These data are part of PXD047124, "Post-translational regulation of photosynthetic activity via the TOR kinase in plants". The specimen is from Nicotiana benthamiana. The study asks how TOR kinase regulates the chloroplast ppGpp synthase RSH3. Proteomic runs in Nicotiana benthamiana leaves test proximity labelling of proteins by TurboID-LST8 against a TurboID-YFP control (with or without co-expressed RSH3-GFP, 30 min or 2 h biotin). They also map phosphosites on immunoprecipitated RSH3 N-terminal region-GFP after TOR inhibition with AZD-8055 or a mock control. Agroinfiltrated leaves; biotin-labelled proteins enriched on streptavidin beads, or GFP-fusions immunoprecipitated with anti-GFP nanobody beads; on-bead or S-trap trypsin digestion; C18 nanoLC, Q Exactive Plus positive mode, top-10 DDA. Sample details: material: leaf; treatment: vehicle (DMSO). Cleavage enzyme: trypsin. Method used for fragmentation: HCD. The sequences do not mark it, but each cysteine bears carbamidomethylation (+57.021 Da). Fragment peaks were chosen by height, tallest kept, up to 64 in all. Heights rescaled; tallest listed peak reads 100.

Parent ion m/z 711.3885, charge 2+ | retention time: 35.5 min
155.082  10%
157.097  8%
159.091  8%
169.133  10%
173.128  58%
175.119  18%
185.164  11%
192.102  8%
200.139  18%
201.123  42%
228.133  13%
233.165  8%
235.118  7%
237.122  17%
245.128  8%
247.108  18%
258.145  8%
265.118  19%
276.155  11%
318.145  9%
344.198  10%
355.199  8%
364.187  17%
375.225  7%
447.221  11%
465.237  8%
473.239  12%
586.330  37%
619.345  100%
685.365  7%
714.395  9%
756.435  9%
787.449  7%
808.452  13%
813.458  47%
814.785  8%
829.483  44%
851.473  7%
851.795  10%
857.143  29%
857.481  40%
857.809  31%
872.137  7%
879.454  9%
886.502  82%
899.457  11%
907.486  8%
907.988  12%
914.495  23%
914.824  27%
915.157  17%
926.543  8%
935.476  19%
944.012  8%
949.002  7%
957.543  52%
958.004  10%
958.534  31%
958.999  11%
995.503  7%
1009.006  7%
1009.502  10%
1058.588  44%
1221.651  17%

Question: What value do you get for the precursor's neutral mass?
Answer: Computed: 1420.762 Da. Method: (m/z − 1.00728) × 2.

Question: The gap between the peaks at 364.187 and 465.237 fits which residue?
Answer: Here the gap is 101.050, a match for threonine (T) with its residue mass of 101.048.

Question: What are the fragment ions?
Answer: 276.155 [y2 +Q[+0.9840]K], 375.225 [y3 +V], 619.345 [y5 +PF], 829.483 [y7 +PL], 886.502 [y8 +G], 957.543 [y9 +A], 1058.588 [y10 +T], 1221.651 [y11 +Y], 201.123 [b2 +SL], 364.187 [b3 +Y], 465.237 [b4 +T], 258.145 [y2-H2O], 447.221 [b4-H2O], 173.128 [a2], 155.082 [int(GP)], 237.122 [int(YT-CO)], 245.128 [int(PF)], 247.108 [int(YT-H2O)], 265.118 [int(YT)], 344.198 [int(PFV)], 473.239 [int(PFVQ[+0.9840])]

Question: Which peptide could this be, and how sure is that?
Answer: SLYTAGPLPFVQ[+0.9840]K [0.99]

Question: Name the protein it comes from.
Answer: Protein argonaute 1-like (LOC104220986, A0A1U7W6I0, Nicotiana sylvestris), residues 299 to 311; it is shared, with other genes numbering 13.

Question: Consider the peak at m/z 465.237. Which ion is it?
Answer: The annotation at m/z 465.237 is b4, which stands for the first 4 residues (SLYT), charge 1+.

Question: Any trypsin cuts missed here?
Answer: It has none.